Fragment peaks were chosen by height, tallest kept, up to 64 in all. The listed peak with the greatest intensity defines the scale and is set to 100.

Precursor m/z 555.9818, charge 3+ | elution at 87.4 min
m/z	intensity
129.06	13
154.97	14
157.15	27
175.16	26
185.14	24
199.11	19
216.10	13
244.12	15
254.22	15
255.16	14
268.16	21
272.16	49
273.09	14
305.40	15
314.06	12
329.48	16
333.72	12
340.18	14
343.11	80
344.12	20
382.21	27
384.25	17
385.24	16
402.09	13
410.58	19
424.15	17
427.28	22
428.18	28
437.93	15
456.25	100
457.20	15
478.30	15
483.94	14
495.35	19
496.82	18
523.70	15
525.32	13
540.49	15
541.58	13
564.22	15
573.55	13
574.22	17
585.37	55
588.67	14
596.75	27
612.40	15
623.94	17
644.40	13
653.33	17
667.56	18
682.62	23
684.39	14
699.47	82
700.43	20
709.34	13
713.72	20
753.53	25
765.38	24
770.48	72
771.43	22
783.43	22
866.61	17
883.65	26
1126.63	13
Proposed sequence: GALNAISGVLANELAPR
P(correct): 0.99
Elemental formula: C72H124N22O23
Mass error: +1.6 ppm
Matched intensity: 48%
Bond coverage: 11 of 16
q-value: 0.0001
Order not shown by the fragments: G1-A2, L3-A5, S7-G8, L14-A15
Identified fragments:
129.06	13	b2
154.97	14	unknown
157.15	27	y1-18
175.16	26	y1
185.14	24	unknown
199.11	19	unknown
216.10	13	unknown
244.12	15	unknown
254.22	15	y2-18
255.16	14	unknown
268.16	21	unknown
272.16	49	y2
273.09	14	unknown
305.40	15	unknown
314.06	12	unknown
329.48	16	unknown
333.72	12	b8-18(2+)
340.18	14	unknown
343.11	80	y3 or b8(2+)
344.12	20	unknown
382.21	27	unknown
384.25	17	unknown
385.24	16	unknown
402.09	13	unknown
410.58	19	unknown
424.15	17	unknown
427.28	22	b5
428.18	28	unknown
437.93	15	unknown
456.25	100	y4
457.20	15	y4 iso1
478.30	15	unknown
483.94	14	unknown
495.35	19	unknown
496.82	18	unknown
523.70	15	unknown
525.32	13	unknown
540.49	15	b6
541.58	13	unknown
564.22	15	unknown
573.55	13	unknown
574.22	17	unknown
585.37	55	y5
588.67	14	unknown
596.75	27	unknown
612.40	15	unknown
623.94	17	unknown
644.40	13	unknown
653.33	17	unknown
667.56	18	unknown
682.62	23	unknown
684.39	14	b8
699.47	82	y6
700.43	20	y6 iso1
709.34	13	unknown
713.72	20	unknown
753.53	25	unknown
765.38	24	unknown
770.48	72	y7
771.43	22	y7 iso1
783.43	22	b9
866.61	17	unknown
883.65	26	y8
1126.63	13	y11

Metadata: Sample source (organism): Methylorubrum extorquens PA1. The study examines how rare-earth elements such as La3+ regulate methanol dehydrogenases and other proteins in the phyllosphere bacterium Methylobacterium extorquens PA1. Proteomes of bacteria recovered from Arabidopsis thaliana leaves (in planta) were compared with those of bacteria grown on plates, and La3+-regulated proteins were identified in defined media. The sample: strain: PA1; material: bacterial cells. Cleaved with trypsin. How were the spectra acquired? On Orbitrap Fusion, using HCD. Fragment tolerance: 0.5 m/z.